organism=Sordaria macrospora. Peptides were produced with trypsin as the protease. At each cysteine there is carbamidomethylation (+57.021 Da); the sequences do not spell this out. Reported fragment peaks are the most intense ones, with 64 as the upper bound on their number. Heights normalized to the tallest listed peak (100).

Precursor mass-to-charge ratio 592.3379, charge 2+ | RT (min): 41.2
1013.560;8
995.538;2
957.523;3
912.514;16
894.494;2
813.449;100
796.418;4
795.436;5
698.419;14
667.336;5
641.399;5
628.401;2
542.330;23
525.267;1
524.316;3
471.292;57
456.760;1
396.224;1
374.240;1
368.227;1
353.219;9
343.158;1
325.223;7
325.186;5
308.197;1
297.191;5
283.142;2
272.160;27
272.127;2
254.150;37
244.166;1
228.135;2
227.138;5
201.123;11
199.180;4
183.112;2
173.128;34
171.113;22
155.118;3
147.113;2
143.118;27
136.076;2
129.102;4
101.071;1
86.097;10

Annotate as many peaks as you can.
{"147.113": "y1", "374.240": "y4", "471.292": "y5", "542.330": "y6", "641.399": "y7", "698.419": "y8", "813.449": "y9", "912.514": "y10", "456.760": "y10++", "1013.560": "y11", "171.113": "b2", "272.160": "b3", "129.102": "y1-H2O", "796.418": "y9-NH3", "254.150": "b3-H2O", "353.219": "b4-H2O", "525.267": "b6-H2O", "143.118": "a2", "244.166": "a3", "173.128": "internal TV-CO", "183.112": "internal TV-H2O", "201.123": "internal TV", "228.135": "internal GVA", "283.142": "internal APGG", "325.186": "internal GVAP", "86.097": "imm(L/I)"}

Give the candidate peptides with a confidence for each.
1) GITVN(deam)GVAPGGIK (almost certain)

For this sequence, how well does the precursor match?
theoretical_mz=592.3377; error=+0.3 ppm.

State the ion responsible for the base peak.
m/z 813.449 is labelled y9, which refers to the last 9 residues (NGVAPGGIK), charge 1+.